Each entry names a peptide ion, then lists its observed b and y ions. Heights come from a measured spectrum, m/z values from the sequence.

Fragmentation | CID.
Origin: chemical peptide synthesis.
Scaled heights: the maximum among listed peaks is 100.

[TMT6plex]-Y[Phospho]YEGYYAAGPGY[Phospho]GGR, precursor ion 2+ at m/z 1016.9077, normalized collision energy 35
289.1619	1	y3
473.1999	12	b1
532.1915	3	y4
589.2130	7	y5
606.2477	3	y11^2
636.2632	7	b2
686.2657	34	y6
699.2797	2	y13^2
743.2872	56	y7
765.3058	26	b3
780.8114	3	y14^2
814.3243	36	y8
822.3273	9	b4
885.3615	36	y9
985.3906	100	b5
1048.4248	25	y10
1148.4539	39	b6
1211.4882	14	y11
1219.4910	39	b7
1268.5095	24	y12
1290.5282	58	b8
1347.5496	19	b9
1397.5521	3	y13
1444.6024	1	b10
1501.6238	3	b11
1560.6155	9	y14
1744.6534	5	b12
1801.6749	2	b13
1858.6964	4	b14

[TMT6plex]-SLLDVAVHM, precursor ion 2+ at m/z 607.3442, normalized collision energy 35
287.1172	35	y2
386.1856	5	y3
430.2863	1	b2
457.2228	3	y4
532.8187	63	b8^2
543.3704	4	b3
556.2912	18	y5
658.3973	29	b4
757.4657	10	b5
828.5028	35	b6
927.5712	100	b7

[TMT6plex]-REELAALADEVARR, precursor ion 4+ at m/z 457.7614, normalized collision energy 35
175.1190	6	y1
193.6393	2	b1^2
201.6322	2	y3^2
210.7943	2	y5^3
251.1664	15	y4^2
258.1606	2	b2^2
315.6877	53	y5^2
322.6819	8	b3^2
331.2201	1	y2
357.8683	4	y10^3
373.2012	4	y6^2
379.2239	4	b4^2
386.2713	7	b1
402.2572	9	y3
408.7198	16	y7^2
414.7425	9	b5^2
438.5772	7	y12^3
450.2610	9	b6^2
465.2618	2	y8^2
501.3256	11	y4
506.8031	20	b7^2
536.2989	12	y10^2
542.3217	14	b8^2
551.9756	13	b13^3
592.8409	10	y11^2
599.8351	100	b9^2
630.3682	1	y5
644.3565	3	b3
657.3622	3	y12^2
664.3564	22	b10^2
713.8906	2	b11^2
757.4406	4	b4
899.5148	2	b6

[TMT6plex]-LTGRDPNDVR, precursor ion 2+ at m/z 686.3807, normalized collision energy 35
274.1874	59	y2
343.2543	2	b1
444.3019	2	b2
492.2772	2	b7^2
501.3234	1	b3
549.7907	5	b8^2
599.3249	7	b9^2
600.3100	89	y5
657.4245	7	b4
715.3369	1	y6
772.4515	92	b5
983.5472	2	b7
1098.5741	100	b8
1197.6425	4	b9

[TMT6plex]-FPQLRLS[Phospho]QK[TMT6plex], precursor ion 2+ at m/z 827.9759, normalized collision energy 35
376.2757	97	y1
377.2386	73	b1
470.7626	4	y5^2
474.2914	8	b2
504.3343	81	y2
527.3046	5	y6^2
576.3124	9	b7^2
591.3339	70	y7^2
602.3500	13	b3
639.8603	20	y8^2
640.3417	84	b8^2
671.3327	25	y3
715.4340	25	b4
784.4167	37	y4
871.5352	18	b5
940.5178	5	y5
984.6192	26	b6
1053.6019	100	y6
1151.6176	1	b7
1181.6605	66	y7
1278.7133	43	y8
1279.6761	46	b8

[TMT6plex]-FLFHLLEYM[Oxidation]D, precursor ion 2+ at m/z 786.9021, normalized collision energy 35
377.2386	12	b1
444.1435	35	y3
490.3227	6	b2
500.8127	24	b6^2
542.2444	6	y8^2
565.3340	59	b7^2
598.7864	18	y9^2
637.3911	24	b3
646.8657	53	b8^2
686.2701	18	y5
720.3834	100	b9^2
774.4500	29	b4
887.5341	29	b5
936.4131	12	y7
1000.6182	35	b6
1129.6608	41	b7
1196.5657	6	y9
1292.7241	6	b8

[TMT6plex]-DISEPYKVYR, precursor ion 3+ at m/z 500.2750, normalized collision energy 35
175.1190	21	y1
283.1765	4	y4^2
338.1823	34	y2
345.1971	7	b1
364.7081	4	y5^2
413.2345	100	y6^2
437.2507	29	y3
458.2812	12	b2
477.7558	9	y7^2
521.2719	2	y8^2
531.7871	2	b7^2
545.3132	11	b3
565.3456	34	y4
577.8138	7	y9^2
581.3213	39	b8^2
662.8530	28	b9^2
674.3558	71	b4
728.4090	12	y5
771.4086	1	b5
825.4617	17	y6
934.4719	10	b6